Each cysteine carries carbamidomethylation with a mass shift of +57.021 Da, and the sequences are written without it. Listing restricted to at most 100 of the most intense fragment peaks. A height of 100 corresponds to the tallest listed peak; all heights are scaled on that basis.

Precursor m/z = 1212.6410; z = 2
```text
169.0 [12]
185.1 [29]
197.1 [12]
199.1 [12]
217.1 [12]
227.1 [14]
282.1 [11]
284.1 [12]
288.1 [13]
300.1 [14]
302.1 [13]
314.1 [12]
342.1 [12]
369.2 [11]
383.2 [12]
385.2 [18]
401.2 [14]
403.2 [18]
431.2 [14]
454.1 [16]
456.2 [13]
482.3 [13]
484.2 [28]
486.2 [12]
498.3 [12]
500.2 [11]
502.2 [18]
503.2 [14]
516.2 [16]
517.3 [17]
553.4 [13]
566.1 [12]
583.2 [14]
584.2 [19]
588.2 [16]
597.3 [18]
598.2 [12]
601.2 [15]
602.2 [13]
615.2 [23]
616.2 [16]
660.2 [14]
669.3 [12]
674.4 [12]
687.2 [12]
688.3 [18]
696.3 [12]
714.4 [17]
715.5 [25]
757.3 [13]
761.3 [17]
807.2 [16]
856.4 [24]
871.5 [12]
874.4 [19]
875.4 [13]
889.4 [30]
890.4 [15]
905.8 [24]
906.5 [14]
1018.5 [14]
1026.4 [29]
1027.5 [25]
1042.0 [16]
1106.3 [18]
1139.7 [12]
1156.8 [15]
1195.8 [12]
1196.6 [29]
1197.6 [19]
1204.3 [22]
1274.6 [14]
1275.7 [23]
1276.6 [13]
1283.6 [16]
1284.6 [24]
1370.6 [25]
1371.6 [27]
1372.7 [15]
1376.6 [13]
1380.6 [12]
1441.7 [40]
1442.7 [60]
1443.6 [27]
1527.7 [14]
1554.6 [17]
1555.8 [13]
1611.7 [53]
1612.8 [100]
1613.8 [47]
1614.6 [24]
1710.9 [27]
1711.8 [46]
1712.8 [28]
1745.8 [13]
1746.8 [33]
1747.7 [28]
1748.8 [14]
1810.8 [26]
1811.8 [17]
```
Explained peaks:
y1 +R[Label:13C(6)15N(4)]: 185.1
y2 +V: 284.1
y4 +SL: 484.2
y6 +GF: 688.3
y8 +SN: 889.4
y9 +H: 1026.4
y10 +L: 1139.7
y11 +G: 1196.6
y12 +S: 1283.6
y13 +S: 1370.6
y14 +A: 1441.7
y15 +I: 1554.6
y16 +G: 1611.7
y17 +V: 1710.9
b4: 401.2
b5 +D: 516.2
b6 +V: 615.2
b7 +V: 714.4
b2-H2O: 197.1
b4-H2O: 383.2
b6-H2O: 597.3
b7-H2O: 696.3
b15-H2O: 1380.6
y8 M+1: 890.4
y11 M+1: 1197.6
y15 M+1: 1555.8
Leading candidate: ITEGDVVVGIASSGLHSNGFSLVR[Label:13C(6)15N(4)]
Assignment confidence: 99%
Other candidates: nothing close
Molecular formula: C99[13C]6H172N26[15N]4O35
Calculated monoisotopic mass: 2423.2684 Da
Precursor mass error: -0.4 ppm
Cleavages seen: 17 of 23
Observed mass: 2423.267 Da

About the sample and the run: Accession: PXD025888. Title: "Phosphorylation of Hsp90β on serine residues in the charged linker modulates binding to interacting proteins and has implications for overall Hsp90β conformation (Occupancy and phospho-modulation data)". The sample was taken from Homo sapiens. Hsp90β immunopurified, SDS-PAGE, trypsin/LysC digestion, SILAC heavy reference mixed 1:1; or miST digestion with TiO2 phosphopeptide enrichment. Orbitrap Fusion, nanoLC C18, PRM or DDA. MS used: Orbitrap Fusion. Fragment m/z values are accurate only to about 0.5.